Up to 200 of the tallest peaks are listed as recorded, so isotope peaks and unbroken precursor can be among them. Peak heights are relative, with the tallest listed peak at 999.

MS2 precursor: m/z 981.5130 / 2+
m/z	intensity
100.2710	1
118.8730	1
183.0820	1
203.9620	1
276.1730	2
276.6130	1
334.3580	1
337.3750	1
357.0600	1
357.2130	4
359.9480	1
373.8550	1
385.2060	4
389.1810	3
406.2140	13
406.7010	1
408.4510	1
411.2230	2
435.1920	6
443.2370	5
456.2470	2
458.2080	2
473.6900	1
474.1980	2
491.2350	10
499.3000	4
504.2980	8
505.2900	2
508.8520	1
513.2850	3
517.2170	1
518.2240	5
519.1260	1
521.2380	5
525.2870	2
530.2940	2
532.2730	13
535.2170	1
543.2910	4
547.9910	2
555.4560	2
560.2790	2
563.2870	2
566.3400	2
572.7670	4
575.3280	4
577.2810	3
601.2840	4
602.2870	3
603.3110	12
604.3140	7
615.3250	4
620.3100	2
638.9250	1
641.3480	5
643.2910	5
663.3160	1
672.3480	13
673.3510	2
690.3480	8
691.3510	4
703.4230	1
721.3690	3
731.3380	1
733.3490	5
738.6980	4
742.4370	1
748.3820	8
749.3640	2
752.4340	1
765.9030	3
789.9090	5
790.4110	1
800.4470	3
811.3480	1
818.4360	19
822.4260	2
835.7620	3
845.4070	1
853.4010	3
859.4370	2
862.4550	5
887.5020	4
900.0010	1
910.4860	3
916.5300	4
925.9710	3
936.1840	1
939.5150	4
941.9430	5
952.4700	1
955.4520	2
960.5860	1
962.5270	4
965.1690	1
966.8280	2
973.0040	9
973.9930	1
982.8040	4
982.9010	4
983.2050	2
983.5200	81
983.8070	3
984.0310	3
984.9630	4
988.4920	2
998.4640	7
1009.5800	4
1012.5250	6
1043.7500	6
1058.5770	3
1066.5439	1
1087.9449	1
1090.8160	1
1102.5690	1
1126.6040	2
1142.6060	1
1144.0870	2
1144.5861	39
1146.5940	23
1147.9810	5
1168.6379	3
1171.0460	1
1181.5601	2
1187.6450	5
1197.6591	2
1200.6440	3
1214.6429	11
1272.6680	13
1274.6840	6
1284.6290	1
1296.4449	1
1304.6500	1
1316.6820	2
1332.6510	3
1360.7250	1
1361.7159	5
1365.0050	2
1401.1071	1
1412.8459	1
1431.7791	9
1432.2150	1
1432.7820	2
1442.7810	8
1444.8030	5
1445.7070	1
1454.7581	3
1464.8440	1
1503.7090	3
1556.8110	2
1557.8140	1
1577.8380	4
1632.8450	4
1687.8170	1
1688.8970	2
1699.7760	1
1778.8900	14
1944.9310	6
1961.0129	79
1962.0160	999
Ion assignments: 357.2130 = a4; 385.2060 = b4; 389.1810 = y3-NH3; 406.2140 = y3; 521.2380 = y4; 532.2730 = b5; 603.3110 = b6; 604.3140 = b6 isotope; 620.3100 = y5; 690.3480 = b7; 691.3510 = b7 isotope; 731.3380 = y6-NH3; 818.4360 = b8; 845.4070 = y14-NH3++; 1214.6429 = b11; 1272.6680 = y10; 1556.8110 = b14; 1557.8140 = b14 isotope; 1962.0160 = p
Proposed sequence: LAAEFASKPWIQVDMQK, 90%
Modifications: none; Calculated mass: 1961.0081 Da; Precursor error: +1.7 ppm; Cleavages seen: 9 of 16; Protein match: Coagulation factor V (F5, P12259); Position in protein: 1953-1969; Species: Homo sapiens; Neutral mass: 1961.011 Da; Stretches of unproven order: L1-E4, P9-I11, M15-K17

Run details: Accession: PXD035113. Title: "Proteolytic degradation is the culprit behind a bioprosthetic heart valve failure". The sample comes from Homo sapiens. Proteolysis was carried out with trypsin. Instrument: maXis.